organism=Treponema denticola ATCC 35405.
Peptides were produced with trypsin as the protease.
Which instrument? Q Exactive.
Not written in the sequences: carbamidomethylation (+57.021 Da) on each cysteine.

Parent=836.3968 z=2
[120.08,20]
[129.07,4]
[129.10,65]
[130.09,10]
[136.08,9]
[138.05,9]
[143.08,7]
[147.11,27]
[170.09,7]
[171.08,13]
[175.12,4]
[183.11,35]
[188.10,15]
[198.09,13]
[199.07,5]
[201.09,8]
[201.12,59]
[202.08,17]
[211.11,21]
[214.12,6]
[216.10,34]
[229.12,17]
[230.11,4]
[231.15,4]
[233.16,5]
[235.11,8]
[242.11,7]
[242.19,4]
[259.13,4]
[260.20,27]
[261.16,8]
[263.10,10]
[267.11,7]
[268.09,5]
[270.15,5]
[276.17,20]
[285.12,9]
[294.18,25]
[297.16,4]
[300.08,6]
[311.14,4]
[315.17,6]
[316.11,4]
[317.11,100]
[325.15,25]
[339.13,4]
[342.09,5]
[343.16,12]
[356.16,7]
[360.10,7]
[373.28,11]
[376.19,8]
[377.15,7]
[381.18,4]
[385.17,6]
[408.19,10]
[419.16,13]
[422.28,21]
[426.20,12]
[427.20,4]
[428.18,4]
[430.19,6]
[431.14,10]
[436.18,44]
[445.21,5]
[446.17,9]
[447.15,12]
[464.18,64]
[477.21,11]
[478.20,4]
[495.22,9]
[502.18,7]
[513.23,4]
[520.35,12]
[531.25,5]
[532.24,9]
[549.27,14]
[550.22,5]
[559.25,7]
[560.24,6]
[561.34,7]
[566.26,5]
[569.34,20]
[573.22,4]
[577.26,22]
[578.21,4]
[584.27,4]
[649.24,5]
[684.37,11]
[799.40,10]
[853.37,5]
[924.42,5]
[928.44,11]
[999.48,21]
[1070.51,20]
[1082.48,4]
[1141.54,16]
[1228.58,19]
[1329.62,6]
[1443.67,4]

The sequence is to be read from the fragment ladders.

The neutral mass is 1670.779 Da for the 2+ precursor at m/z 836.3968.

The y ions, taken from the C-terminus, build up from water plus a proton (19.018):
y1 147.11: +128.09 = K
y2 294.18: +147.07 = F
y3 422.28: +128.10 = K
y4 569.34: +147.06 = F
y5 684.37: +115.03 = D
y6 799.40: +115.03 = D
y7 928.44: +129.04 = E
y8 999.48: +71.04 = A
y9 1070.51: +71.03 = A
y10 1141.54: +71.03 = A
y11 1228.58: +87.04 = S
y12 1329.62: +101.04 = T
y13 1443.67: +114.05 = N
The gap from the last y ion to the whole peptide (MH+) is 228.12, which corresponds to possibly D + L/I, or E + V

b series, read from the N-terminus, starting from a proton (1.007):
b2 229.12: +228.11 = possibly D + L/I, or E + V, or M + P
b3 343.16: +114.04 = N

Partial sequence: (228.11 Da)NTSAAAEDDFKFK.

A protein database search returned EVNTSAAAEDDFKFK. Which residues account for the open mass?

EV weighs 228.111, for the gap of 228.11.
Whole peptide: calculated 1670.779 Da, measured 1670.779.

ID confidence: confident
Fragment annotation: 120.08 imm. F, 129.10 y1-H2O, 130.09 y1-NH3, 147.11 y1, 201.12 a2, 211.11 b2-H2O, 214.12 int(AAA), 229.12 b2, 230.11 int(SAA), 276.17 y2-H2O, 294.18 y2, 315.17 a3, 316.11 int(AED), 325.15 b3-H2O, 342.09 int(EDD-H2O), 343.16 b3, 360.10 int(EDD), 422.28 y3, 426.20 b4-H2O, 431.14 int(AEDD), 513.23 b5-H2O, 569.34 y4, 584.27 b6-H2O, 684.37 y5, 799.40 y6, 928.44 y7, 999.48 y8, 1070.51 y9, 1141.54 y10, 1228.58 y11, 1329.62 y12, 1443.67 y13